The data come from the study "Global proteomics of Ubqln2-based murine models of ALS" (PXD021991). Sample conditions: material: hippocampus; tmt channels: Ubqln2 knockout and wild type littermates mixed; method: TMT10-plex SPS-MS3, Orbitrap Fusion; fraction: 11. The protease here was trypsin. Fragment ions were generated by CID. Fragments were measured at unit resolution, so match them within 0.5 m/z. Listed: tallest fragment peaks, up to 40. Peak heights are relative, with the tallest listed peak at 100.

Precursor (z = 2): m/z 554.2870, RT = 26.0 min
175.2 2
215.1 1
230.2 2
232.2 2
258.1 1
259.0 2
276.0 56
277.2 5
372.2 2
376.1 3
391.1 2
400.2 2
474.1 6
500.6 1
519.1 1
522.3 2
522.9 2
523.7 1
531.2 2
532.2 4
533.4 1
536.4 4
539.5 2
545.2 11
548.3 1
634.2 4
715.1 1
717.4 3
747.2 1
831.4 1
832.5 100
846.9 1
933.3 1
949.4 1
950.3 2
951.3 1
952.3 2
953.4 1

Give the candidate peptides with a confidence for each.
1. (tmt)-GIMGEDTR 95%

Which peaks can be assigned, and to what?
b6 832.5, y2 276.0, parent-H2O²⁺ 545.2, b5 717.4, a2 372.2, y3 391.1

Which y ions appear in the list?
y2 and y3.

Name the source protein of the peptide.
A-kinase anchor protein SPHKAP (Sphkap, Q6NSW3, Mus musculus), residues 818 to 825.

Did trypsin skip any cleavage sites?
None.